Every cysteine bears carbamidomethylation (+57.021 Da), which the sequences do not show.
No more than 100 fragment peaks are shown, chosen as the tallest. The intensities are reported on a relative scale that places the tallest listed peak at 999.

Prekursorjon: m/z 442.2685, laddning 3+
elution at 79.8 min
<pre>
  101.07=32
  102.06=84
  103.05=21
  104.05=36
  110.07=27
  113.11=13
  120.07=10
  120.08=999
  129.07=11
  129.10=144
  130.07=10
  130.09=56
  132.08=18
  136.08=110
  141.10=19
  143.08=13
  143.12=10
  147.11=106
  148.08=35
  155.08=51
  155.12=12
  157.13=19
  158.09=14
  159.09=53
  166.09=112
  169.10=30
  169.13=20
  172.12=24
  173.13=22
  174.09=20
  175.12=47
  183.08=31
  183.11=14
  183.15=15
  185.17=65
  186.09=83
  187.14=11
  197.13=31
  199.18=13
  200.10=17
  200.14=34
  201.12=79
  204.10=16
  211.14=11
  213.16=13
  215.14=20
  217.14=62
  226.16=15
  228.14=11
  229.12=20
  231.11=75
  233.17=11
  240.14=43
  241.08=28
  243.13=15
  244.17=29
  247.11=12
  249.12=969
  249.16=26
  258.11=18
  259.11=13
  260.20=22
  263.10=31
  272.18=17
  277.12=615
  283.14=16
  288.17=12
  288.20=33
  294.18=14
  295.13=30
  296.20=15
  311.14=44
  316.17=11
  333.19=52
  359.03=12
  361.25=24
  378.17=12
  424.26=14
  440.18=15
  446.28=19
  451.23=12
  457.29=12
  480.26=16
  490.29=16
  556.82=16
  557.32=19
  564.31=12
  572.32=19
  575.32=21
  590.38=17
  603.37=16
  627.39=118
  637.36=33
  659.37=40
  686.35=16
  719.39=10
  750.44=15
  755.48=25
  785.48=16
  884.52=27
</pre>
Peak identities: 175.12 is y1 +R, 288.20 is y2 +L, 627.39 is y5 +PLE, 755.48 is y6 +K, 884.52 is y7 +E, 556.82 is y9++ +DI, 213.16 is b2 +IV, 158.09 is y1-NH3, 185.17 is a2, 102.06 is imm. E
Assignment: IVDIEKPLELR
Conf.: 90%
Mods: none; Chemical formula: C60H105N15O18; Calculated monoisotopic mass: 1323.7762 Da; From protein: Utp13p (UTP13, A0A1D8PNG5); Order not shown by the fragments: I1-V2, D3-I4, P7-E9

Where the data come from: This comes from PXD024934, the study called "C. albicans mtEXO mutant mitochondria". The origin of the sample is Candida albicans. Sample details: material: isolated mitochondria; extract: FASP trypsin digest. Enzyme used for proteolysis: trypsin. Recorded with HCD fragmentation (instrument: LTQ Orbitrap Elite).